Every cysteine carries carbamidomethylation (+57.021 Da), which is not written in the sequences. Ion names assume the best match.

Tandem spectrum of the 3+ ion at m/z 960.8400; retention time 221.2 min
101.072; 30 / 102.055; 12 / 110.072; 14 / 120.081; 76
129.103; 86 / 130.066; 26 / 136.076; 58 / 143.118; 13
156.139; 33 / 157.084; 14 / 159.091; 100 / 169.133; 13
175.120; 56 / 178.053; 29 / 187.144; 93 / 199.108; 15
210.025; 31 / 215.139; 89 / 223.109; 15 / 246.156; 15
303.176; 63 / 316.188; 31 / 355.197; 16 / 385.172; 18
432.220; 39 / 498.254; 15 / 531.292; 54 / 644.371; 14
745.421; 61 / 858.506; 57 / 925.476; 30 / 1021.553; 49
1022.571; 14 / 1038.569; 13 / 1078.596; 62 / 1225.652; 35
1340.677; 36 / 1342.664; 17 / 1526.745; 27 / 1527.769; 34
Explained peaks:
m/z 175.12: y1 +R
m/z 303.18: y2 +Q
m/z 432.22: y3 +E
m/z 531.29: y4 +V
m/z 644.37: y5 +L
m/z 745.42: y6 +T
m/z 858.51: y7 +L
m/z 1021.55: y8 +Y
m/z 1078.60: y9 +G
m/z 1225.65: y10 +F
m/z 1340.68: y11 +D
m/z 1526.75: y12 +W
m/z 215.14: b2 +TL
m/z 316.19: b3 +T
m/z 355.20: b7-18^2
m/z 925.48: b9-17
m/z 187.14: a2
m/z 199.11: internal TP
m/z 101.07: immonium Q
m/z 102.06: immonium E
m/z 120.08: immonium F
m/z 136.08: immonium Y
m/z 159.09: immonium W
First choice: TLTPEKGQSQGLIWDFGYLTLVEQR with an M+1 precursor, 0.90
Calculated monoisotopic mass: 2878.4865 Da; Bond coverage: 14 of 24; From protein: Signal transducer and activator of transcription 2 (STAT2, P52630); Organism: Homo sapiens; Measured neutral mass: 2879.498 Da (M+1 peak); Stretches of unproven order: T1-L2, P4-I13

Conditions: The sample analysed here came from Homo sapiens. Experimental condition: material: peripheral blood mononuclear cells; treatment: inflammatory stimulation; extract: cytoplasmic protein fraction; method: Q Exactive, shotgun LC-MS/MS. The digestion used trypsin. Fragmentation: HCD.